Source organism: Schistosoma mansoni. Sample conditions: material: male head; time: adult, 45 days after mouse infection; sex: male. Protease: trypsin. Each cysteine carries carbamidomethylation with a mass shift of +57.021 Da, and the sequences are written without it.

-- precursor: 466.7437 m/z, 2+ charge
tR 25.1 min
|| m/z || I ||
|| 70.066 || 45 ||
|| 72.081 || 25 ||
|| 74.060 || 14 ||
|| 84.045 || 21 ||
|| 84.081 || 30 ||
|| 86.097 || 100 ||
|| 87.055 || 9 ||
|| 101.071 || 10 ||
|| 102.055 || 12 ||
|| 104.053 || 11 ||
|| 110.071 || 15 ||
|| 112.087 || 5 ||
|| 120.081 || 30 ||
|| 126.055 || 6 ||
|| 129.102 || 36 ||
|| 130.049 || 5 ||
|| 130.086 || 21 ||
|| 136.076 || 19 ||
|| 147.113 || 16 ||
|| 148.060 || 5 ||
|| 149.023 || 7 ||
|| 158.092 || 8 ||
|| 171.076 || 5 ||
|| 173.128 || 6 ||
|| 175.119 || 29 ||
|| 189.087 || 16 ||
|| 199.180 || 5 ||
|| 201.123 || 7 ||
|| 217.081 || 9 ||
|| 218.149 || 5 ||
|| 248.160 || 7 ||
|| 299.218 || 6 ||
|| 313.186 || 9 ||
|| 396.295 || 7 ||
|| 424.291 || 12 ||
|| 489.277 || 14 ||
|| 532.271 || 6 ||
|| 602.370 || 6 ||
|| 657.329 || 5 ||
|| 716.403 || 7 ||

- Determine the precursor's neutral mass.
  Evaluating 2 × (m/z − 1.00728) gives 931.473 Da.

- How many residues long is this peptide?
  Length: 8 residues.

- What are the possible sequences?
  SENLSINR
Match confidence: 99%
Runners-up: -

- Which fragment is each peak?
  84.045: imm. E-H2O
86.097: imm. L/I
87.055: imm. N
102.055: imm. E
112.087: imm. R-NH3
158.092: y1-NH3
175.119: y1
189.087: a2
217.081: b2
489.277: y4
716.403: y6

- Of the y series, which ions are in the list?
  y1, y4 and y6.

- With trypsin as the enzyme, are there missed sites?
  Missed cleavages: none.

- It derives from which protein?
  Transmembrane protein 65 (G4VPQ7), residues 37 to 44 (not unique: other genes encoding it, 1).